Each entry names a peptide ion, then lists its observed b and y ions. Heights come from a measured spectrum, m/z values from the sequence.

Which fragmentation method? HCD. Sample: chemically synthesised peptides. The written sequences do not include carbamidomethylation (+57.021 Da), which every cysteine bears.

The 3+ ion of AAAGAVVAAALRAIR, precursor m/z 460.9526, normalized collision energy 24
[143.081,27] "b2"
[214.119,6] "b3"
[271.140,5] "b4"
[342.177,5] "b5"
[385.753,2] "y7²⁺"
[421.272,7] "y8²⁺"
[441.246,2] "b6"
[470.806,27] "y9²⁺"
[520.340,30] "y10²⁺"
[555.859,15] "y11²⁺"
[584.370,61] "y12²⁺"
[619.888,100] "y13²⁺"
[655.407,8] "y14²⁺"

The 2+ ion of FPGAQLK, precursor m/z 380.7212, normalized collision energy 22
[147.113,2] "y1"
[245.128,5] "b2"
[307.187,100] "y6²⁺"
[459.293,1] "y4"
[516.314,28] "y5"
[613.367,29] "y6"

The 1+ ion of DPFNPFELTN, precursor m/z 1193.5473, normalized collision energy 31
[213.087,18] "b2"
[360.155,33] "b3"
[474.198,100] "b4"
[720.356,70] "y6"
[847.362,35] "b7"
[960.446,30] "b8"

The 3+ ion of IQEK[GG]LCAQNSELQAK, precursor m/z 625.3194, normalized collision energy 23
[147.113,10] "y1"
[218.150,12] "y2"
[242.150,54] "b2"
[346.208,8] "y3"
[363.711,4] "b5²⁺"
[371.193,8] "b3"
[443.726,7] "b6²⁺"
[459.238,9] "y8²⁺"
[459.293,9] "y4"
[479.245,8] "b7²⁺"
[494.757,5] "y9²⁺"
[543.274,9] "b8²⁺"
[574.772,15] "y10²⁺"
[588.335,13] "y5"
[600.296,11] "b9²⁺"
[631.314,9] "y11²⁺"
[643.812,6] "b10²⁺"
[675.367,28] "y6"
[726.414,12] "b5"
[752.383,26] "y12²⁺"
[764.875,5] "b12²⁺"
[789.410,58] "y7"
[816.904,100] "y13²⁺"
[880.933,24] "y14²⁺"
[886.445,6] "b6"
[917.469,18] "y8"
[957.482,9] "b7"
[988.506,21] "y9"
[1148.536,8] "y10"

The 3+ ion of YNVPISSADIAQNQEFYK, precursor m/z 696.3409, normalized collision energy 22
[147.113,21] "y1"
[278.114,71] "b2"
[310.176,14] "y2"
[377.182,50] "b3"
[457.245,7] "y3"
[474.235,14] "b4"
[478.727,14] "y7²⁺"
[514.246,36] "y8²⁺"
[586.287,14] "y4"
[663.820,36] "y11²⁺"
[714.346,21] "y5"
[828.389,43] "y6"
[832.420,14] "b8"
[855.920,100] "y15²⁺"
[905.455,21] "y16²⁺"
[947.447,43] "b9"
[956.447,43] "y7"
[1027.484,43] "y8"
[1060.531,21] "b10"
[1140.568,14] "y9"

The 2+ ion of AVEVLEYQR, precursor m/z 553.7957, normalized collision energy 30
[171.113,67] "b2"
[175.119,21] "y1"
[300.155,49] "b3"
[303.178,8] "y2"
[354.687,7] "y5²⁺"
[399.224,14] "b4"
[466.241,38] "y3"
[595.283,61] "y4"
[708.367,100] "y5"
[807.436,61] "y6"
[936.479,99] "y7"

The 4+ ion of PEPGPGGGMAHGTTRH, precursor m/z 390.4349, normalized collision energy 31
[156.077,71] "y1"
[227.103,43] "b2"
[286.151,9] "y5²⁺"
[304.149,3] "y8³⁺"
[312.178,1] "y2"
[323.156,3] "y9³⁺"
[324.155,4] "b3"
[354.680,24] "y6²⁺"
[381.177,100] "b4"
[390.199,20] "y7²⁺"
[393.521,6] "y12³⁺"
[413.226,2] "y3"
[455.719,8] "y8²⁺"
[484.230,11] "y9²⁺"
[512.741,17] "y10²⁺"
[514.273,5] "y4"
[535.251,2] "b6"
[541.251,40] "y11²⁺"
[571.295,42] "y5"
[589.778,1] "y12²⁺"
[618.289,2] "y13²⁺"
[708.354,15] "y6"
[779.391,6] "y7"

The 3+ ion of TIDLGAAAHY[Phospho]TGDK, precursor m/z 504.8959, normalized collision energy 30
[147.113,16] "y1"
[215.139,20] "b2"
[262.140,4] "y2"
[319.161,3] "y3"
[330.166,12] "b3"
[400.652,11] "y6²⁺"
[420.209,4] "y4"
[436.171,10] "y7²⁺"
[471.689,17] "y8²⁺"
[507.208,17] "y9²⁺"
[535.719,60] "y10²⁺"
[592.261,32] "y11²⁺"
[649.774,100] "y12²⁺"
[663.239,19] "y5"
[706.316,5] "y13²⁺"
[800.297,24] "y6"
[871.335,32] "y7"
[942.372,25] "y8"
[1013.409,9] "y9"
[1070.430,25] "y10"

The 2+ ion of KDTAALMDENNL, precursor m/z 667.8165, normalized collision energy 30
[132.102,14] "y1"
[244.129,37] "b2"
[246.145,31] "y2"
[345.177,11] "b3"
[360.188,10] "y3"
[366.191,1] "b7²⁺"
[416.214,25] "b4"
[423.705,3] "b8²⁺"
[487.251,62] "b5"
[545.248,5] "b10²⁺"
[600.335,100] "b6"
[602.269,17] "b11²⁺"
[604.257,3] "y5"
[731.376,63] "b7"
[735.298,7] "y6"
[846.403,34] "b8"
[848.382,5] "y7"
[919.419,1] "y8"
[975.445,25] "b9"
[1089.488,23] "b10"
[1203.531,7] "b11"

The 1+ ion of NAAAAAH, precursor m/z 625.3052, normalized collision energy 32
[156.077,100] "y1"
[186.087,23] "b2"
[227.114,83] "y2"
[257.124,47] "b3"
[298.151,48] "y3"
[328.162,61] "b4"
[369.188,35] "y4"
[399.199,63] "b5"
[440.225,24] "y5"
[470.236,23] "b6"

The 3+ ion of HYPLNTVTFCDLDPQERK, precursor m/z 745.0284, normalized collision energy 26
[301.130,52] "b2"
[329.188,26] "y5²⁺"
[443.243,5] "y7²⁺"
[463.740,5] "b8²⁺"
[657.368,21] "y5"
[704.830,5] "y11²⁺"
[726.357,5] "b6"
[772.395,5] "y6"
[825.425,5] "b7"
[861.909,2] "y14²⁺"
[885.479,2] "y7"
[918.451,2] "y15²⁺"
[926.473,5] "b8"
[966.978,100] "y16²⁺"
[1000.506,2] "y8"
[1048.510,12] "y17²⁺"
[1160.536,5] "y9"
[1307.605,2] "y10"
[1408.653,5] "y11"
[1576.710,2] "b13"